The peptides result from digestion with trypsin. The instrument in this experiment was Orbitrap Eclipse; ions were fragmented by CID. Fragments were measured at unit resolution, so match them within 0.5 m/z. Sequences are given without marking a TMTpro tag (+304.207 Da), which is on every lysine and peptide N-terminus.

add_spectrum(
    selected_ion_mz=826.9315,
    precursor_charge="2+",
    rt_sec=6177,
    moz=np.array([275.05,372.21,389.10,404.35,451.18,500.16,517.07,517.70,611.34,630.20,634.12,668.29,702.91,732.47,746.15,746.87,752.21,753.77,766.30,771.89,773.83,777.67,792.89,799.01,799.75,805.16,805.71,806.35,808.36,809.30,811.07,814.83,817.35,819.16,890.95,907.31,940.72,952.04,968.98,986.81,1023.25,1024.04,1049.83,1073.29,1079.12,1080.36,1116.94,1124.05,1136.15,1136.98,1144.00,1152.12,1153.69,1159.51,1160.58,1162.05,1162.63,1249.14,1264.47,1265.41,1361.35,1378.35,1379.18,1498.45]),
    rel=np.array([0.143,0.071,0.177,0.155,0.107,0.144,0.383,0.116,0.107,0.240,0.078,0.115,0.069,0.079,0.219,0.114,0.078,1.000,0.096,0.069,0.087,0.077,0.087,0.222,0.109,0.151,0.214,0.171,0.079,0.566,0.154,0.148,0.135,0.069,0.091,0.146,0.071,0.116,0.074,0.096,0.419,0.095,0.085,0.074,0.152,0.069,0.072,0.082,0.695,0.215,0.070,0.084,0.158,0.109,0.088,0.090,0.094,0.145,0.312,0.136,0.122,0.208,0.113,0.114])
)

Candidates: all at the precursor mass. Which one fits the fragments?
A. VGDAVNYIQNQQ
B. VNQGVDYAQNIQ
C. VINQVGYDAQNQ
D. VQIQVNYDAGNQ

Select A (VGDAVNYIQNQQ).

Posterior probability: 0.99
Fragment ions:
m/z 275.05: y2
m/z 389.10: y3
m/z 404.35: b1
m/z 517.07: y4
m/z 630.20: y5
m/z 746.15: b5
m/z 907.31: y7
m/z 1023.25: b7
m/z 1264.47: b9
m/z 1265.41: b9 M+1